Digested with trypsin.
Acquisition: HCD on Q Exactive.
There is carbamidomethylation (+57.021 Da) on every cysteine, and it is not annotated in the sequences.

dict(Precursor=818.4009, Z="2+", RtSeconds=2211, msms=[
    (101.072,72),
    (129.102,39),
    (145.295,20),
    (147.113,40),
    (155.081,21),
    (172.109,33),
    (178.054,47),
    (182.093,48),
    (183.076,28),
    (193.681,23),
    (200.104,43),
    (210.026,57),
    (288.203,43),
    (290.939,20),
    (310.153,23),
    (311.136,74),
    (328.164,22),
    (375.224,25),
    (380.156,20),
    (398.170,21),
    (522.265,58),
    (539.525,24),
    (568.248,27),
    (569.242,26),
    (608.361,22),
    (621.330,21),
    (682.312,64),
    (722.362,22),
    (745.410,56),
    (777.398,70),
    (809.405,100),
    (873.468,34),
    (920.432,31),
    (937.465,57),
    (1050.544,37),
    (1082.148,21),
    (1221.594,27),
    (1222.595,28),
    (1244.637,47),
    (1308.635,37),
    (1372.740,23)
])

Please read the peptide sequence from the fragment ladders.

The precursor at m/z 818.4009 with charge 2+ has a neutral mass of 1634.787 Da.

y ions in order from the C-terminus, measured from water plus a proton (19.018):
y1 147.113: +128.095 = K
y3 375.224: +228.111 = a gap that fits D + L/I, or E + V, or M + P (order open)
y4 522.265: +147.041 = M(+15.99)
y5 621.330: +99.065 = V
y6 722.362: +101.032 = T
y7 809.405: +87.043 = S
y8 937.465: +128.060 = Q
y9 1050.544: +113.079 = L/I
y11 1221.594: +171.050 = a gap that fits G + N (order open)
y12 1308.635: +87.041 = S
Difference between MH+ and the last y ion: 327.16 = a gap that this step does not resolve

b ions read from the N-terminal end; the starting point is a proton (1.007):
b2 200.104: +199.097 = a gap that fits A + Q (order open)
b3 328.164: +128.060 = Q

Sequence with mass gaps: {199.097}QS{171.050}LQSTVM(+15.99){228.111}K. Leu and Ile weigh the same, so both are written L.

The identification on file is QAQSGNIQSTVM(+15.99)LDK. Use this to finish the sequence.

QA weighs 199.096, for the gap of 199.097.
GN weighs 171.064, for the gap of 171.050.
LD weighs 228.111, for the gap of 228.111.
Peptide mass: 1634.793 Da (calculated).

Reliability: confident
Peak assignments: 147.113 [y1]; 375.224 [y3]; 522.265 [y4]; 621.330 [y5]; 722.362 [y6]; 809.405 [y7]; 937.465 [y8]; 1050.544 [y9]; 1221.594 [y11]; 1308.635 [y12]; 200.104 [b2]; 328.164 [b3]; 129.102 [y1-H2O]; 745.410 [y7-CH4SO]; 873.468 [y8-CH4SO]; 920.432 [y8-NH3]; 182.093 [b2-H2O]; 183.076 [b2-NH3]; 310.153 [b3-H2O]; 311.136 [b3-NH3]; 398.170 [b4-NH3]; 568.248 [b6-H2O]; 569.242 [b6-NH3]; 682.312 [b7-NH3]; 101.072 [a1]; 172.109 [a2]; 1222.595 [y11 isotope]